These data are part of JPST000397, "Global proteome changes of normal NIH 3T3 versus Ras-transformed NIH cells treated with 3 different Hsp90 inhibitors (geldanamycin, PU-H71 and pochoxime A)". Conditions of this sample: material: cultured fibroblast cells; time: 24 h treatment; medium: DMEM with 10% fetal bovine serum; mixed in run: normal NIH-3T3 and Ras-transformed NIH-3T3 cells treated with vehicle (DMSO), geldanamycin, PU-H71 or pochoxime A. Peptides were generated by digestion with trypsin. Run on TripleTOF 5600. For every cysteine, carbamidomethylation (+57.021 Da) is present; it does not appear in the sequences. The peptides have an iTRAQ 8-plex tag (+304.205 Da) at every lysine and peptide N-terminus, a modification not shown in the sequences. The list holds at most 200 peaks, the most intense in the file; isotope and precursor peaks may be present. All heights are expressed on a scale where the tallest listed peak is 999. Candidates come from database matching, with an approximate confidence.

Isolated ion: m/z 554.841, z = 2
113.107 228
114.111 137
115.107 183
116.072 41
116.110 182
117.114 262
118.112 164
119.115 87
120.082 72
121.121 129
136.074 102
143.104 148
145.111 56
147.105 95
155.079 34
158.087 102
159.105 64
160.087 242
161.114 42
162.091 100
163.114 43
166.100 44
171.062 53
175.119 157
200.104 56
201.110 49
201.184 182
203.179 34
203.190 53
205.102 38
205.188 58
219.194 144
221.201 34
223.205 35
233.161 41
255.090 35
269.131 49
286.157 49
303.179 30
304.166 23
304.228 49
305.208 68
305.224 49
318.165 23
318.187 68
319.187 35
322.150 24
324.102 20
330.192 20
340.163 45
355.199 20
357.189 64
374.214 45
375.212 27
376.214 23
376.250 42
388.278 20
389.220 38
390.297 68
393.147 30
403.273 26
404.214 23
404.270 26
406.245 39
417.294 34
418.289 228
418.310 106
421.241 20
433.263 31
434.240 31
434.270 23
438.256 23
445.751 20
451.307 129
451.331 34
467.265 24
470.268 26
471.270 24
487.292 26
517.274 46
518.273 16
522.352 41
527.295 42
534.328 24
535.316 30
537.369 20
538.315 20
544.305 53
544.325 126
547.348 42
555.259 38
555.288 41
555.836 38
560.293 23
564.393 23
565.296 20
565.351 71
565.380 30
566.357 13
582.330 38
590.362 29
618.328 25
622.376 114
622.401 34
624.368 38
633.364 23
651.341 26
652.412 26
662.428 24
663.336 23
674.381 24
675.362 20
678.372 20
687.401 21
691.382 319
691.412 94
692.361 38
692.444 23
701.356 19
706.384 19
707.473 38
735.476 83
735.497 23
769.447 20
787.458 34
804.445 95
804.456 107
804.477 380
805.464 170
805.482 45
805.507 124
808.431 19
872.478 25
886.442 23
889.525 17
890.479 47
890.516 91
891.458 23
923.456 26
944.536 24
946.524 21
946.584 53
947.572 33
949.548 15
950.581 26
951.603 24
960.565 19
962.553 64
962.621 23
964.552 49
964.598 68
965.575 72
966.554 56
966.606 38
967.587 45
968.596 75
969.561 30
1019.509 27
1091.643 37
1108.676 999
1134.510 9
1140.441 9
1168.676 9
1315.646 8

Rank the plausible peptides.
LFGLAQR, 0.99

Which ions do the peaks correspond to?
| m/z | ion |
|---|---|
| 175.119 | y1 +R |
| 303.179 | y2 +Q |
| 374.214 | y3 +A |
| 487.292 | y4 +L |
| 544.325 | y5 +G |
| 691.382 | y6 +F |
| 418.289 | b1 +L |
| 622.376 | b3 +FG |
| 735.476 | b4 +L |
| 357.189 | y3-17 |
| 470.268 | y4-17 |
| 527.295 | y5-17 |
| 547.348 | b2-18 |
| 390.297 | a1 |
| 537.369 | a2 |
| 707.473 | a4 |
| 1108.676 | precursor |
| 113.107 | reporter |
| 114.111 | reporter |
| 115.107 | reporter |
| 116.110 | reporter |
| 117.114 | reporter |
| 118.112 | reporter |
| 119.115 | reporter |
| 121.121 | reporter |